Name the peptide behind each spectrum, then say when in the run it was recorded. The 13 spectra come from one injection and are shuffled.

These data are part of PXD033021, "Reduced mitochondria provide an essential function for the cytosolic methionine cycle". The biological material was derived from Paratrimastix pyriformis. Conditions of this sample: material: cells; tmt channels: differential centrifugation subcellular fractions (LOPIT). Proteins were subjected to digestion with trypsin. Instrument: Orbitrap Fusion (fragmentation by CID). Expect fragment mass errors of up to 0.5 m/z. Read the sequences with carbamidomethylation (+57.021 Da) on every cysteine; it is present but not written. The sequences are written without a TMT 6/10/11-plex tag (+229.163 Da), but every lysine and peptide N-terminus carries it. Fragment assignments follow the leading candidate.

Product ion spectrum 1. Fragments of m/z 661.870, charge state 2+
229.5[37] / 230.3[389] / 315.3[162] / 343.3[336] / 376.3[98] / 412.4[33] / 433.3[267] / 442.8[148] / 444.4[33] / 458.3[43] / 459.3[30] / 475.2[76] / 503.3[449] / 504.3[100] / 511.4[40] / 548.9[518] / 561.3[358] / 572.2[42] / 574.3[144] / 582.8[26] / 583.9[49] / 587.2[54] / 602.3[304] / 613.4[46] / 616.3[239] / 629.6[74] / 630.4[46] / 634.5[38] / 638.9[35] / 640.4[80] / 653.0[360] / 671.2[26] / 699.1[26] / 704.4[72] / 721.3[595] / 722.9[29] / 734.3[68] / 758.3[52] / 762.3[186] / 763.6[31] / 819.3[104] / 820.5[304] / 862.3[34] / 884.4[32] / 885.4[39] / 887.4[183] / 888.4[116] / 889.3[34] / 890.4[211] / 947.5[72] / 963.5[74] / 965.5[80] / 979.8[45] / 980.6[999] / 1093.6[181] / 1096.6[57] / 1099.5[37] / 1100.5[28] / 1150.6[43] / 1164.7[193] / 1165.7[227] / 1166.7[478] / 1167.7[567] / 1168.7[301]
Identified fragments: 980.6 is y7+ | 721.3 is y5+ | 503.3 is b2+ | 653.0 is parent-H2O++ | 561.3 is y4+ | 343.3 is b1+ | 820.5 is y6+ | 602.3 is b3+ | 433.3 is y2+ | 890.4 is b6+ | 762.3 is b4+ | 315.3 is a1+ | 574.3 is a3+ | 819.3 is b5+ | 504.3 is y3+ | 376.3 is y1+ | 475.2 is a2+ | 963.5 is y7-NH3+ | 704.4 is y5-NH3+ | 947.5 is b7+ | 734.3 is a4+
Peptide: ICVCGAGK
Confidence: confident
Elution time: 72.0 minutes

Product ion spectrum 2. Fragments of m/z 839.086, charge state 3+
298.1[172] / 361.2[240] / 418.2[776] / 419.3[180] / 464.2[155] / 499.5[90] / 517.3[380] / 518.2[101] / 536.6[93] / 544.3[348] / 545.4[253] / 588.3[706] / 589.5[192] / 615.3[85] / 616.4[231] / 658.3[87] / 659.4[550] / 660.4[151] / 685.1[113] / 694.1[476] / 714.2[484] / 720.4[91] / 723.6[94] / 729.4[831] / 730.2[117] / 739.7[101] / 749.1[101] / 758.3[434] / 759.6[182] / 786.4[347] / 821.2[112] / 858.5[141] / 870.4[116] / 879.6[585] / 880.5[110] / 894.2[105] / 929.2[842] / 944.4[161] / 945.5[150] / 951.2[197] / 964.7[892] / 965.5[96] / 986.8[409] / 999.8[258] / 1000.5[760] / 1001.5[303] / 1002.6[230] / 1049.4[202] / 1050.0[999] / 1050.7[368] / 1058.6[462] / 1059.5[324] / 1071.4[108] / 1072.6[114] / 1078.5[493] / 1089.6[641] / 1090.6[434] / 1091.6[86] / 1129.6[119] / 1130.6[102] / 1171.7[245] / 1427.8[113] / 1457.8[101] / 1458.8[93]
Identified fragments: 1050.0 is b18++ | 964.7 is b16++ | 929.2 is b15++ | 729.4 is b4+ or b11++ | 418.2 is y3+ | 588.3 is y5+ | 1089.6 is b7+ | 879.6 is b14++ | 659.4 is y6+ | 1078.5 is b19++ | 714.2 is y14++ | 694.1 is b10++ | 1058.6 is y10+ | 758.3 is b12++ or y7+ | 1090.6 is b7+ isotope | 517.3 is y4+ | 786.4 is b13++ | 1059.5 is y10+ isotope | 1001.5 is y9+ | 361.2 is y2+ | 616.4 is b3+ | 1002.6 is y9+ isotope | 589.5 is y5+ isotope | 419.3 is y3+ isotope | 944.4 is y8+ | 660.4 is y6+ isotope | 858.5 is b5+ | 1129.6 is y11+ | 870.4 is b14-H2O++ | 685.1 is b10-H2O++ | 894.2 is y17++ | 1130.6 is y11+ isotope | 518.2 is y4+ isotope | 1457.8 is b11+ | 749.1 is b12-H2O++ or y15++ | 1458.8 is b11+ isotope | 720.4 is b11-H2O++ | 658.3 is b9++
Peptide: EAWLECAPEAAGGWVAAVGWR
Confidence: confident
Elution time: 155.3 minutes

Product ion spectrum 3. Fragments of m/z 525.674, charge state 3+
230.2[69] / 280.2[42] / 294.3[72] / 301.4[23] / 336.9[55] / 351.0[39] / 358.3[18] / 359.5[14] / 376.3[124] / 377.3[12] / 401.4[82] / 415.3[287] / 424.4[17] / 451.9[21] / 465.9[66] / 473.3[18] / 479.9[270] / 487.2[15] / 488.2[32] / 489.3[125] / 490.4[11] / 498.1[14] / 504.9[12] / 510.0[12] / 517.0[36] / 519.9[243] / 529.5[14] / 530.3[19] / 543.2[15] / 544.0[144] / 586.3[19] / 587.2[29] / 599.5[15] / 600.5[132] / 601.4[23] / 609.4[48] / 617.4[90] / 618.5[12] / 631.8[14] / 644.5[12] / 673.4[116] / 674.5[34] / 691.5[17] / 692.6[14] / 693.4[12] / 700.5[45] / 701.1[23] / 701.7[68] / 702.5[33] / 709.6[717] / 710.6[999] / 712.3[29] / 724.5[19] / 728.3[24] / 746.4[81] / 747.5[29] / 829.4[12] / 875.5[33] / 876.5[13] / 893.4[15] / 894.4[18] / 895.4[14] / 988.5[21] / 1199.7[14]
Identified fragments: 415.3 is b3++ | 479.9 is b4++ | 519.9 is parent-H2O+++ | 544.0 is b5++ | 600.5 is b6++ | 489.3 is y2+ | 376.3 is y1+ | 617.4 is y3+ | 746.4 is y4+ | 294.3 is b1++ | 700.5 is b2+ | 875.5 is y5+ | 747.5 is y4+ isotope | 988.5 is y6+ | 1199.7 is b6+ | 876.5 is y5+ isotope | 377.3 is y1+ isotope | 618.5 is y3+ isotope | 490.4 is y2+ isotope
Peptide: KIEEQLK
Confidence: confident
Elution time: 66.2 minutes

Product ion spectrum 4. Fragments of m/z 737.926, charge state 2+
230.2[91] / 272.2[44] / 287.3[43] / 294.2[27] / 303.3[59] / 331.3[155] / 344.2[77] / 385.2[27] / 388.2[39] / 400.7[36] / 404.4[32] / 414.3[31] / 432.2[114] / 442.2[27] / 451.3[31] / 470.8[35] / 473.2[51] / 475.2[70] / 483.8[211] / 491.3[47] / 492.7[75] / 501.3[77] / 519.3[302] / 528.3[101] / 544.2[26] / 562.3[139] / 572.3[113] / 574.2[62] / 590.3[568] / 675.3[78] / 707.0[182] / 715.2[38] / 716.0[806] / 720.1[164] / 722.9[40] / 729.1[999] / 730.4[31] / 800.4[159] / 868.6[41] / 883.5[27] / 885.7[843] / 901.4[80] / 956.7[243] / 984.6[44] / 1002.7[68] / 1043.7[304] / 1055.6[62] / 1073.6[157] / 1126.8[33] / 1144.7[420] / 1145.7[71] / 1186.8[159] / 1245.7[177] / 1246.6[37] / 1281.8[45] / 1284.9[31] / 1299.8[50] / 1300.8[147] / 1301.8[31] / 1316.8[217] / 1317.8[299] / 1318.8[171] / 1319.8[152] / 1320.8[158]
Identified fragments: 729.1 is parent-H2O++ | 885.7 is y8+ | 590.3 is b4+ | 1144.7 is y11+ | 1043.7 is y10+ | 519.3 is b3+ | 956.7 is y9+ | 800.4 is b6+ | 1186.8 is b10+ | 1073.6 is b9+ | 331.3 is b1+ | 1300.8 is b11+ | 562.3 is a4+ | 432.2 is b2+ | 572.3 is b4-H2O+ | 675.3 is y6+ | 501.3 is b3-H2O+ | 1145.7 is y11+ isotope | 1002.7 is b8+ | 1055.6 is b9-H2O+ | 303.3 is a1+ | 473.2 is y4+ | 491.3 is a3+ | 984.6 is b8-H2O+ | 272.2 is y2-NH3+ | 868.6 is y8-NH3+ | 1126.8 is y11-H2O+ | 404.4 is a2+ | 414.3 is b2-H2O+ | 1301.8 is b11+ isotope | 883.5 is b7-H2O+ | 385.2 is y3-NH3+
Peptide: TTSAPLTTAINR
Confidence: confident
Elution time: 73.3 minutes

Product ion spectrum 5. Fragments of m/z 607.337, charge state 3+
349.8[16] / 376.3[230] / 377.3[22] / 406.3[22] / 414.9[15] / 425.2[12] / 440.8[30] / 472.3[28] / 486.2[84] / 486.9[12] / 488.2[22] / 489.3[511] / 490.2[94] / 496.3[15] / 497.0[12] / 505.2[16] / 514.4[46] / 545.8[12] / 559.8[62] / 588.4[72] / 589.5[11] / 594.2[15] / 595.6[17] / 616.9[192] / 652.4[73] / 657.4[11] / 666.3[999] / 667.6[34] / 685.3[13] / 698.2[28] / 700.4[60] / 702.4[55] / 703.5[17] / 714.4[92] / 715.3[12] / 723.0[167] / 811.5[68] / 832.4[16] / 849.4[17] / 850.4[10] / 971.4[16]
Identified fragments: 666.3 is b9++ | 489.3 is y2+ | 376.3 is y1+ | 616.9 is b8++ | 723.0 is b10++ | 490.2 is y2+ isotope | 486.2 is b6++ | 588.4 is y3+ | 811.5 is b5+ | 559.8 is b7++ | 702.4 is y4+ | 472.3 is y2-NH3+ | 698.2 is b4+ | 406.3 is b5++ | 377.3 is y1+ isotope | 703.5 is y4+ isotope | 971.4 is b6+ | 589.5 is y3+ isotope
Peptide: HEMALCFNVIK
Confidence: confident
Elution time: 101.5 minutes

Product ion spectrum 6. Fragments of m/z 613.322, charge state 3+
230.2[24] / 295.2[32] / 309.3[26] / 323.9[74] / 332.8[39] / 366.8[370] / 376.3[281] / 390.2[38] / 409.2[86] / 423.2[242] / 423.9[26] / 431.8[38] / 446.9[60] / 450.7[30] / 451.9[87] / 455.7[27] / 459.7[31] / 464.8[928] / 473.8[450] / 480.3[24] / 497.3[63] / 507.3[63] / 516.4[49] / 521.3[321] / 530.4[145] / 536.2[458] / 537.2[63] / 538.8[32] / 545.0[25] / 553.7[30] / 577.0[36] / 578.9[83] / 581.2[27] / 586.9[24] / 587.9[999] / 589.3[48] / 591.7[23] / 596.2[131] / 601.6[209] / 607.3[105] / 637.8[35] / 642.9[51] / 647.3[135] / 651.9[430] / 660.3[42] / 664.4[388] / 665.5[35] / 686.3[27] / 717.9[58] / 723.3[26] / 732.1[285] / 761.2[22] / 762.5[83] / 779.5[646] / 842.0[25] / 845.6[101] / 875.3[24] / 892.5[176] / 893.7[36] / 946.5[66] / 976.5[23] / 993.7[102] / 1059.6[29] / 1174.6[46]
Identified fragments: 587.9 is b8++ | 464.8 is b6-H2O++ | 779.5 is y4+ | 536.2 is y2+ | 473.8 is b6++ | 651.9 is b9++ | 664.4 is y3+ | 366.8 is b4++ | 521.3 is b7-H2O++ | 732.1 is b10++ | 376.3 is y1+ | 423.2 is b5++ | 892.5 is y5+ | 530.4 is b7++ | 647.3 is y3-NH3+ | 607.3 is parent-H2O+++ | 993.7 is y6+ | 845.6 is b5+ | 578.9 is b8-H2O++ | 762.5 is y4-NH3+ | 946.5 is b6+ | 497.3 is y6++ | 537.2 is y2+ isotope | 446.9 is y5++ | 589.3 is a3+ | 1174.6 is b8+ | 332.8 is y3++ | 390.2 is y4++ | 665.5 is y3+ isotope | 553.7 is y7++ | 1059.6 is b7+ | 309.3 is b3++ | 480.3 is b2+
Peptide: YSHDLTLDQCK
Confidence: confident
Elution time: 71.3 minutes

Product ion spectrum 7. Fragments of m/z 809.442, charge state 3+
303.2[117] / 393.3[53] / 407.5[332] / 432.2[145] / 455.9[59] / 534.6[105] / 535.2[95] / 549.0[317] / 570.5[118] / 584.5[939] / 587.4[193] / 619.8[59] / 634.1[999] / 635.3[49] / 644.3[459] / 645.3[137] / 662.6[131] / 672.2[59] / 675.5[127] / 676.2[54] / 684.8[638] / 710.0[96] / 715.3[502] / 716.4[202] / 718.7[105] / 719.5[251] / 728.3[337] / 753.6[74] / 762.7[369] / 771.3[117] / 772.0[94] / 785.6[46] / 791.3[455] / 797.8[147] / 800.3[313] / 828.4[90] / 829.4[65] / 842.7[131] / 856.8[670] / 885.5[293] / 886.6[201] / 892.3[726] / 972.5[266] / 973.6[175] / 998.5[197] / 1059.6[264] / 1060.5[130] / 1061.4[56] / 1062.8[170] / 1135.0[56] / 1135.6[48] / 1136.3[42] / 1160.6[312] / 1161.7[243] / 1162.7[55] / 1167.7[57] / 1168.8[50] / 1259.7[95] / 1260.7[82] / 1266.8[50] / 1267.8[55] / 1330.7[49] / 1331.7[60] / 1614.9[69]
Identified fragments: 634.1 is b7++ | 584.5 is b6++ | 892.3 is b13++ | 856.8 is b12++ | 684.8 is b8++ | 715.3 is y6+ | 644.3 is y5+ | 762.7 is b10-H2O++ | 728.3 is b9++ | 407.5 is b3++ | 549.0 is b5++ | 800.3 is b11++ | 1160.6 is y11+ | 885.5 is y8+ | 972.5 is y9+ | 1059.6 is y10+ | 1161.7 is y11+ isotope | 716.4 is y6+ isotope | 886.6 is y8+ isotope | 998.5 is b15++ | 587.4 is b1+ | 973.6 is y9+ isotope | 1062.8 is b16++ | 432.2 is y3+ | 645.3 is y5+ isotope | 1060.5 is y10+ isotope | 303.2 is y2+ | 771.3 is b10++ | 1259.7 is y12+ | 828.4 is y7+ | 1260.7 is y12+ isotope | 455.9 is b4++ | 1167.7 is b6+ | 1168.8 is b6+ isotope | 1266.8 is b7+ | 1330.7 is y13+ | 785.6 is a3+
Peptide: KPEPWAVTSSGIAPDEQR
Confidence: confident
Elution time: 90.2 minutes

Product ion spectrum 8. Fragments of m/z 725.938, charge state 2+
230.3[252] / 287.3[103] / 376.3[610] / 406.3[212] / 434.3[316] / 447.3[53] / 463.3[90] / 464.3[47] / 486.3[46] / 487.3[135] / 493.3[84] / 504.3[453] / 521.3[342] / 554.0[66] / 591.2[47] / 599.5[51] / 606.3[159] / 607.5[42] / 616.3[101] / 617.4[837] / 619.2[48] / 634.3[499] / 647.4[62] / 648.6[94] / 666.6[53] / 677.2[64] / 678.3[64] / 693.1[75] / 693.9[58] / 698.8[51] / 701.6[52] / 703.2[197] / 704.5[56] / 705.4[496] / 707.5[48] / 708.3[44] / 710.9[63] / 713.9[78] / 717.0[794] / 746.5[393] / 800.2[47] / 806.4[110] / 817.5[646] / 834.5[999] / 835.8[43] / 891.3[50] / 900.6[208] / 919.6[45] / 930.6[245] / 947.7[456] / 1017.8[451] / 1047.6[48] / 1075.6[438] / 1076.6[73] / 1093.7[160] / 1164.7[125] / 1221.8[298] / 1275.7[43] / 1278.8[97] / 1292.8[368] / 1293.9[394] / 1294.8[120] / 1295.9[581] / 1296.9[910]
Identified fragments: 834.5 is b6+ | 617.4 is y3+ | 717.0 is parent-H2O++ | 817.5 is y5+ | 376.3 is y1+ | 634.3 is b4+ | 705.4 is b5+ | 504.3 is y2+ | 1017.8 is y7+ | 1075.6 is b8+ | 746.5 is y4+ | 521.3 is b3+ | 434.3 is b2+ | 930.6 is y6+ | 406.3 is a2+ | 487.3 is y2-NH3+ | 1164.7 is y8+ | 806.4 is a6+ | 287.3 is b1+ | 616.3 is b4-H2O+ | 493.3 is a3+ | 1076.6 is b8+ isotope | 599.5 is y3-H2O+ | 1047.6 is a8+ | 486.3 is y2-H2O+ | 919.6 is a7+
Peptide: GFSLAELQK
Confidence: confident
Elution time: 109.9 minutes

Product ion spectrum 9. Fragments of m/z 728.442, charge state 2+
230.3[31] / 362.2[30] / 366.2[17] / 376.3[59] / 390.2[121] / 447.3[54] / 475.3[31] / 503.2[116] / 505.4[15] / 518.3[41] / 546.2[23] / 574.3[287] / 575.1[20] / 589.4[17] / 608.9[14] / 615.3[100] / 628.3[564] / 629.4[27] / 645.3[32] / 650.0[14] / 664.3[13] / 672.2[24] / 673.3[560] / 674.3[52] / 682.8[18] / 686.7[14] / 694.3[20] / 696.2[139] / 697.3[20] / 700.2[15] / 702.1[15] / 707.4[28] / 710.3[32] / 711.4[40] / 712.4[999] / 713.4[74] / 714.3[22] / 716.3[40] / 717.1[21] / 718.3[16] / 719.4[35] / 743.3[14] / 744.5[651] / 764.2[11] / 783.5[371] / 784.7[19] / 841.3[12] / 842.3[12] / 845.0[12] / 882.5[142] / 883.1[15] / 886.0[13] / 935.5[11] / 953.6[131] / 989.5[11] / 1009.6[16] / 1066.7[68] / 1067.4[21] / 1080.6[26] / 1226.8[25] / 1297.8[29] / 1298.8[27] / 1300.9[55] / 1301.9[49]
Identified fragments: 712.4 is y5+ | 744.5 is b5+ | 673.3 is b4+ | 783.5 is y6+ | 574.3 is b3+ | 882.5 is y7+ | 953.6 is y8+ | 390.2 is b1+ | 503.2 is b2+ | 615.3 is y4+ | 713.4 is y5+ isotope | 1066.7 is y9+ | 376.3 is y1+ | 447.3 is y2+ | 674.3 is b4+ isotope | 518.3 is y3+ | 719.4 is parent-H2O++ | 645.3 is a4+ | 475.3 is a2+ | 362.2 is a1+ | 1080.6 is b9+ | 546.2 is a3+ | 575.1 is b3+ isotope
Peptide: CLAVAPPAAK
Confidence: confident
Elution time: 85.0 minutes

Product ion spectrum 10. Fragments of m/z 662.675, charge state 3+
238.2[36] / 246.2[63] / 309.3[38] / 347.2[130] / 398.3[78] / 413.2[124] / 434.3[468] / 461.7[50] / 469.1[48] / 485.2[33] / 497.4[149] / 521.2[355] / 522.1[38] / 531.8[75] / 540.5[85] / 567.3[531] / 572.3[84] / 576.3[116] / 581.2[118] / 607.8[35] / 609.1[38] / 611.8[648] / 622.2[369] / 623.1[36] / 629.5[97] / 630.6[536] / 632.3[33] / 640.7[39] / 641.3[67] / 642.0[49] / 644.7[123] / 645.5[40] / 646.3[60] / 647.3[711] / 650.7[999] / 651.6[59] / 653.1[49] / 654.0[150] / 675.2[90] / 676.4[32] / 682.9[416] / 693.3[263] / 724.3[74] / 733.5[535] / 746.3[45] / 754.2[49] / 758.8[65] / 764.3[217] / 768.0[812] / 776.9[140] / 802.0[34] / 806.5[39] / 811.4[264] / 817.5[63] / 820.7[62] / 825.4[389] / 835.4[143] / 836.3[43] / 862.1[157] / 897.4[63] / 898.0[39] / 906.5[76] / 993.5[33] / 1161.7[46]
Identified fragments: 768.0 is b15-H2O++ | 647.3 is b12++ | 611.8 is b11++ | 733.5 is b14++ | 567.3 is b10-H2O++ | 434.3 is y4+ | 682.9 is b13++ | 825.4 is b6+ | 622.2 is y6+ | 521.2 is y5+ | 811.4 is b16-H2O++ | 693.3 is y7+ | 764.3 is y8+ | 862.1 is b17-H2O++ | 497.4 is y11++ | 835.4 is y9+ or y18++ | 776.9 is b15++ | 347.2 is y3+ or y7++ | 413.2 is b6++ | 581.2 is y13++ | 576.3 is b10++ | 675.2 is y7-H2O+ | 572.3 is y13-H2O++ | 531.8 is b9-H2O++ | 724.3 is b14-H2O++ | 246.2 is y2+ | 897.4 is b18-H2O++ | 754.2 is b5+ | 746.3 is y8-H2O+ | 522.1 is y5+ isotope | 623.1 is y6+ isotope | 607.8 is y14-H2O++
Peptide: SPPQDAPASAAAATSSTAR
Confidence: confident
Elution time: 59.2 minutes

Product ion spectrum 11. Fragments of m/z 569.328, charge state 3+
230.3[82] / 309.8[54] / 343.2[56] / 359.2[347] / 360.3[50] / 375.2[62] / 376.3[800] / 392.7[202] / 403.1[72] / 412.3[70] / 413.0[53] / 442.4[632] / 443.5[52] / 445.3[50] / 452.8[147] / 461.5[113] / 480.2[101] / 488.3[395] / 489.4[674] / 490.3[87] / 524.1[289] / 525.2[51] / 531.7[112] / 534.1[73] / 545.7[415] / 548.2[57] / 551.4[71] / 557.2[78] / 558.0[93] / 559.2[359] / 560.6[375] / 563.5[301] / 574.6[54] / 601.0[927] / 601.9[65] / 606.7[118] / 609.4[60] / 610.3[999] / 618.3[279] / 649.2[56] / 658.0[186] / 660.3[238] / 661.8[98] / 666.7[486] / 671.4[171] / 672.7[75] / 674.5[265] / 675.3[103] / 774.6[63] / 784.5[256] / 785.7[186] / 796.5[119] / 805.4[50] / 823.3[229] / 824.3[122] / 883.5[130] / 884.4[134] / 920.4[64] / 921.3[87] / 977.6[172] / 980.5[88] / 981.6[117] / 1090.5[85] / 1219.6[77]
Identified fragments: 610.3 is b10++ | 601.0 is b10-H2O++ | 442.4 is b7++ | 488.3 is y4+ | 559.2 is y5+ | 359.2 is y3+ | 563.5 is parent-H2O+++ | 524.1 is b8++ | 674.5 is b11++ | 784.5 is b6+ | 660.3 is y6+ | 823.3 is y7+ | 392.7 is b6++ | 671.4 is b5+ | 452.8 is y8-H2O++ | 883.5 is b7+ | 824.3 is y7+ isotope | 403.1 is y7-H2O++ | 412.3 is y7++ | 574.6 is b9++ | 360.3 is y3+ isotope | 805.4 is y7-H2O+
Peptide: VGLTAIVYTAEPSR
Confidence: confident
Elution time: 114.2 minutes

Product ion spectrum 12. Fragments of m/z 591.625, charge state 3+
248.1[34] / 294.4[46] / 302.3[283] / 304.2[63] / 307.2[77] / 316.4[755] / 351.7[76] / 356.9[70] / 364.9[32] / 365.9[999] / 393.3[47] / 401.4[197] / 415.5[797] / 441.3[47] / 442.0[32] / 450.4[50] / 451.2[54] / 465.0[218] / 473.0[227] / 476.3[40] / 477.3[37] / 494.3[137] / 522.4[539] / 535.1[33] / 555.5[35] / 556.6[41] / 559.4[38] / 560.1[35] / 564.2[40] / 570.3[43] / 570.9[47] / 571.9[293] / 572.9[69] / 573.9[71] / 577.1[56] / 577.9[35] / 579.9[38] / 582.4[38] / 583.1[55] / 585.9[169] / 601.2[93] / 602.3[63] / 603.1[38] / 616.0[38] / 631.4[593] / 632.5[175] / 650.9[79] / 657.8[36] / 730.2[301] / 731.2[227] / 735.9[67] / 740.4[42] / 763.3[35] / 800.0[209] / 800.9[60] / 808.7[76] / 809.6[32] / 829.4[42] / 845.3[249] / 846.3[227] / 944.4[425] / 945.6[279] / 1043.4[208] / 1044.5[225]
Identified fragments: 365.9 is b4++ or y5++ | 415.5 is b5++ | 316.4 is b3++ | 631.4 is b3+ | 522.4 is b7++ or y8++ | 944.4 is y7+ | 730.2 is y5+ | 571.9 is y9++ | 945.6 is y7+ isotope | 845.3 is y6+ | 473.0 is y7++ | 465.0 is b6++ | 800.0 is b11++ | 1043.4 is y8+ | 632.5 is b3+ isotope | 585.9 is parent-H2O+++ | 494.3 is b2+ | 601.2 is y4+ | 304.2 is y2+ | 441.3 is y3+ | 393.3 is b1+ | 476.3 is b2-H2O+
Peptide: YTHVVVDECHER
Confidence: confident
Elution time: 44.9 minutes

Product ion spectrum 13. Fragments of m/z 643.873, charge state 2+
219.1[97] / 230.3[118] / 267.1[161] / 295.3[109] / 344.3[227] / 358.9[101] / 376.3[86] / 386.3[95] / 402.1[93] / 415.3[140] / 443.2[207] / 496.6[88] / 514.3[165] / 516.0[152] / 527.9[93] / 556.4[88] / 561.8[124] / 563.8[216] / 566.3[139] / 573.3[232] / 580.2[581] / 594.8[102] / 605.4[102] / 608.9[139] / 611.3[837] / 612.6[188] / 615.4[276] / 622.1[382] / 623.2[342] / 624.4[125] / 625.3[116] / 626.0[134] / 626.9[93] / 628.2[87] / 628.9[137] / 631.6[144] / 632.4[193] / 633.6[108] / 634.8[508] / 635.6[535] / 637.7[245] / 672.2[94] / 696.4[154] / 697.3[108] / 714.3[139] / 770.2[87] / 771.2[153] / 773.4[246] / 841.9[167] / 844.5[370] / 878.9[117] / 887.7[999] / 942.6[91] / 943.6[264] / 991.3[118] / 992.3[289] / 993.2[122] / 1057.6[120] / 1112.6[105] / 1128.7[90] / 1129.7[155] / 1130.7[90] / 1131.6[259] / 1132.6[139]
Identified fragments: 634.8 is parent-H2O++ | 844.5 is y9+ | 615.4 is b4+ | 943.6 is y10+ | 773.4 is y8+ | 573.3 is y6+ | 344.3 is b1+ | 443.2 is b2+ | 514.3 is b3+ | 696.4 is b5-H2O+ | 771.2 is b6+ | 415.3 is a2+ | 714.3 is b5+ | 1112.6 is b10+ | 672.2 is y7+ | 942.6 is b8+
Peptide: NVATVGGNLGR
Confidence: confident
Elution time: 64.5 minutes